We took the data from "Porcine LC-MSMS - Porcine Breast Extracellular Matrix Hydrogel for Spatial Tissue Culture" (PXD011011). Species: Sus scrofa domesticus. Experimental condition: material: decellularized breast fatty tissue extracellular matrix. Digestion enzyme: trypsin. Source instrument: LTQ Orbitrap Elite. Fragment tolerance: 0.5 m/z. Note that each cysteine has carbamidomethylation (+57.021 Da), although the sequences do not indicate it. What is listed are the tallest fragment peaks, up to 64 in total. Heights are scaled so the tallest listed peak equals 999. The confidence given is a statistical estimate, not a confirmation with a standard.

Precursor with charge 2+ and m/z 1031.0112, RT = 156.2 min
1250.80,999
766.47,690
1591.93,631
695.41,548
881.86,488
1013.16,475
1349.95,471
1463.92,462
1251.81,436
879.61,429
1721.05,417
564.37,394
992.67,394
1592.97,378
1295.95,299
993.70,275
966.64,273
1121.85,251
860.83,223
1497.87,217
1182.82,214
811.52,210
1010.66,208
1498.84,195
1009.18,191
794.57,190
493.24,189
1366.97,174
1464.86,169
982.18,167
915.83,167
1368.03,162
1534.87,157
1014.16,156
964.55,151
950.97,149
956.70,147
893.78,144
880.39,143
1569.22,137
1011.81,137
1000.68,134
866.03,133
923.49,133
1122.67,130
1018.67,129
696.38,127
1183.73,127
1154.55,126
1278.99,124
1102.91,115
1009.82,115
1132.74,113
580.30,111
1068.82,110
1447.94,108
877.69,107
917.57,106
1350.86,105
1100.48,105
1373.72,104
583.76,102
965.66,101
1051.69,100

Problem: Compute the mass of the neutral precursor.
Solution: Neutral mass: 2060.008 Da; formula: (m/z − 1.00728) × 2.

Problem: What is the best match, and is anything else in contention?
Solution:
1. AVGIEGANVEELLAMAGSSDK (99%)

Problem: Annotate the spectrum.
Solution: 493.24 (y5), 564.37 (y6), 695.41 (y7), 696.38 (y7 iso1), 766.47 (y8), 794.57 (b9-NH3), 811.52 (b9), 879.61 (y9), 917.57 (y18²⁺), 923.49 (b10-NH3), 992.67 (y10), 993.70 (y10 iso1), 1051.69 (b11-H2O), 1121.85 (y11), 1122.67 (y11 iso1), 1182.82 (b12), 1183.73 (b12 iso1), 1250.80 (y12), 1251.81 (y12 iso1), 1295.95 (b13), 1349.95 (y13), 1350.86 (y13 iso1), 1366.97 (b14), 1368.03 (b14 iso1), 1463.92 (y14), 1464.86 (y14 iso1), 1497.87 (b15), 1498.84 (b15 iso1), 1534.87 (y15), 1591.93 (y16), 1592.97 (y16 iso1), 1721.05 (y17)